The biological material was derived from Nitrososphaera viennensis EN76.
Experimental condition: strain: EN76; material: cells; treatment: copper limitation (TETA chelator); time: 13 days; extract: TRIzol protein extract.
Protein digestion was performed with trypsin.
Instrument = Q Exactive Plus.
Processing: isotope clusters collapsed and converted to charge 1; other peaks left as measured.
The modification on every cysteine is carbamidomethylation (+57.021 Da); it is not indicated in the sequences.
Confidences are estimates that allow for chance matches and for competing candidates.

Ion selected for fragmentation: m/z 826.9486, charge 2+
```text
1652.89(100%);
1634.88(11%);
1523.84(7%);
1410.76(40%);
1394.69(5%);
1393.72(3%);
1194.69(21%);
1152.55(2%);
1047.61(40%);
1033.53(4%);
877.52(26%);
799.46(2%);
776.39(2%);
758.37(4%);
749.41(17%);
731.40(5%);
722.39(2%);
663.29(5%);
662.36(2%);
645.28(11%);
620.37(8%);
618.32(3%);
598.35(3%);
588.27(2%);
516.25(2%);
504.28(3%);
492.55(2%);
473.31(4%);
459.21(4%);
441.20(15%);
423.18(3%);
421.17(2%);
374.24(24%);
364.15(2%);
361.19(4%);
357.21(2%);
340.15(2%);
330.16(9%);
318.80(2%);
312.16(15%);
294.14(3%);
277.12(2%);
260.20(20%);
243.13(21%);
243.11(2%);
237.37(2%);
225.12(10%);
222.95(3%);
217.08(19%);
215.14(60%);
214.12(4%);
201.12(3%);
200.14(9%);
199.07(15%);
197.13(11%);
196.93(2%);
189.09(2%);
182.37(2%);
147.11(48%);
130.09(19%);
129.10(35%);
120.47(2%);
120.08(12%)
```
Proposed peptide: ELSEFGIKEFVNIK - confident, 99%
PTMs: none
Monoisotopic mass: 1651.8821 Da
Error: +0.3 ppm
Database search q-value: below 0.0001
Precursor neutral mass: 1651.883 Da
Order taken from the database: none
Labelled peaks:
120.08 immonium F
129.10 y1-H2O
130.09 y1-NH3
147.11 y1
189.09 internal SE-CO
199.07 internal SE-H2O
201.12 internal LS
214.12 internal VN
215.14 a2
217.08 internal SE
225.12 b2-H2O
243.13 b2
260.20 y2
277.12 internal EF
312.16 b3-H2O
330.16 b3
357.21 y3-NH3
364.15 internal SEF
374.24 y3
421.17 internal SEFG
441.20 b4-H2O
459.21 b4
473.31 y4
504.28 internal KEFV
588.27 b5-H2O
620.37 y5
645.28 b6-H2O
662.36 y11++
663.29 b6
731.40 y6-H2O
749.41 y6
758.37 b7-H2O
776.39 b7
877.52 y7
1033.53 b9
1047.61 y9
1194.69 y10
1393.72 b12
1410.76 y12
1523.84 y13
1652.89 parent